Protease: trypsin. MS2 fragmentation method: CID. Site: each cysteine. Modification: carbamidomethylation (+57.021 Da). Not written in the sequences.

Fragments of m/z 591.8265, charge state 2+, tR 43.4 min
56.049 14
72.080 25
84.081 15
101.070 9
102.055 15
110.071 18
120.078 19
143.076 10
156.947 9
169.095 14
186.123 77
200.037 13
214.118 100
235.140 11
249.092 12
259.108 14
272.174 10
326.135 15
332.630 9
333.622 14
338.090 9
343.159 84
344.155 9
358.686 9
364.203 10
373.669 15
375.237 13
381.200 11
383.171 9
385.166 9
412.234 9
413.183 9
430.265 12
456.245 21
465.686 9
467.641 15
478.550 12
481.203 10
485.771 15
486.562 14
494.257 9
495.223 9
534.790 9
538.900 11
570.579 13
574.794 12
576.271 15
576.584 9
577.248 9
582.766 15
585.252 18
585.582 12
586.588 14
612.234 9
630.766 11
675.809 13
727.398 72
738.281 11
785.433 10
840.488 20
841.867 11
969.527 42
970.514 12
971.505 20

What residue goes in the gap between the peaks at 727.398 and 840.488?
That is a gap of 113.090, so it matches leucine or isoleucine (L/I) (residue mass 113.084).

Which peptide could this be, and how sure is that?
NVEIPAEPVSK
P(correct): 99%
Close rivals: none

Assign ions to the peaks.
430.27 y4+, 727.40 y7+, 364.20 y7++, 840.49 y8+, 969.53 y9+, 534.79 y10++, 214.12 b2+, 343.16 b3+, 456.25 b4+, 412.23 y8-NH3++, 326.14 b3-NH3+, 186.12 a2+, 169.10 internal PA, 494.26 internal PAEPV, 72.08 imm. V, 84.08 imm. K-NH3, 102.06 imm. E

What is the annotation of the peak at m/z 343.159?
The ion observed at m/z 343.159 is b3+. It represents the first 3 residues (NVE), charge 1+.

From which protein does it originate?
CBS domain-containing protein (HFX_0056, I3R0N9), residues 221 to 231.